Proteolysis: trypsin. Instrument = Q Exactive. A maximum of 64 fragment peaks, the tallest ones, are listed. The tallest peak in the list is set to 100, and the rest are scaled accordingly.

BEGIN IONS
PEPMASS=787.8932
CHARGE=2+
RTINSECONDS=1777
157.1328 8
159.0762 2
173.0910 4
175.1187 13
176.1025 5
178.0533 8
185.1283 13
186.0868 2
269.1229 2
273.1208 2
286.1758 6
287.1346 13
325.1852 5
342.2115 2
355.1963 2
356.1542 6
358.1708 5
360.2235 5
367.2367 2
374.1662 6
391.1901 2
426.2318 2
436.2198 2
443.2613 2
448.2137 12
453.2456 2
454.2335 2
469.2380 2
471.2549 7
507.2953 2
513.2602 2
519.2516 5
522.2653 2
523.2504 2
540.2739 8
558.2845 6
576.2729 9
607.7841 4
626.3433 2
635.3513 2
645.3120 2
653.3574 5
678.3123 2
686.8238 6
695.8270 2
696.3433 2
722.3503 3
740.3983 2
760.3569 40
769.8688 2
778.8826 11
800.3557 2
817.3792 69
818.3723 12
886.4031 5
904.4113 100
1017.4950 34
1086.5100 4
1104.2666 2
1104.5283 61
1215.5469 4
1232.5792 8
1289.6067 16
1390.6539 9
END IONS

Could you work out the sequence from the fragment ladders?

The precursor appears at m/z 787.8932 with charge 2+; its neutral mass is 1573.772 Da.

y series read C-terminus first; origin at water plus a proton (19.018):
y1 175.1187: +156.1009 = R
y3 391.1901: +216.0714 = a gap (could be D + T, or E + S, in either order)
y4 448.2137: +57.0236 = G
y5 519.2516: +71.0379 = A
y6 576.2729: +57.0213 = G
y8 760.3569: +184.0840 = a gap (could be P + S, in either order)
y9 817.3792: +57.0223 = G
y10 904.4113: +87.0321 = S
y11 1017.4950: +113.0837 = L/I
y12 1104.5283: +87.0333 = S
y13 1232.5792: +128.0509 = Q
y14 1289.6067: +57.0275 = G
y15 1390.6539: +101.0472 = T
Subtract the last y ion from the whole peptide (MH+): 184.13 = a gap (could be A + L/I, in either order)

The b series is read from the N-terminus and starts from a proton (1.007):
b2 185.1283: +184.1210 = a gap (could be A + L/I, in either order)
b3 286.1758: +101.0475 = T
b5 471.2549: +185.0791 = a gap (could be A + N, or G + Q, in either order)
b6 558.2845: +87.0296 = S

So far the sequence reads [gap 184.1210]TGQSLSG[gap 184.0840]GAG[gap 216.0714]R, with masses in place of the unread parts. L is written for L/I.

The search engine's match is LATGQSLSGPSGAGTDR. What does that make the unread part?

The gap of 184.1210 is LA, calculated 184.121.
The gap of 184.0840 is PS, calculated 184.085.
The gap of 216.0714 is TD, calculated 216.075.
Total: 1573.770 Da calculated, 1573.772 Da from the precursor.

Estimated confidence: almost certain, 99%
Ion assignments:
* 157.1328 = a2
* 159.0762 = internal TG
* 173.0910 = internal AT
* 175.1187 = y1
* 185.1283 = b2
* 186.0868 = internal GQ
* 269.1229 = internal TGQ-H2O
* 273.1208 = y2-NH3
* 286.1758 = b3
* 287.1346 = internal TGQ
* 325.1852 = b4-H2O
* 355.1963 = internal LSGP
* 358.1708 = internal ATGQ
* 374.1662 = y3-NH3
* 391.1901 = y3
* 443.2613 = a5
* 448.2137 = y4
* 453.2456 = b5-H2O
* 454.2335 = b5-NH3
* 471.2549 = b5
* 519.2516 = y5
* 540.2739 = b6-H2O
* 558.2845 = b6
* 576.2729 = y6
* 645.3120 = y14^2
* 653.3574 = b7-H2O
* 686.8238 = y15-H2O^2
* 695.8270 = y15^2
* 722.3503 = y16-H2O^2
* 740.3983 = b8-H2O
* 760.3569 = y8
* 778.8826 = p-H2O^2
* 800.3557 = y9-NH3
* 817.3792 = y9
* 886.4031 = y10-H2O
* 904.4113 = y10
* 1017.4950 = y11
* 1086.5100 = y12-H2O
* 1104.5283 = y12
* 1232.5792 = y13
* 1289.6067 = y14
* 1390.6539 = y15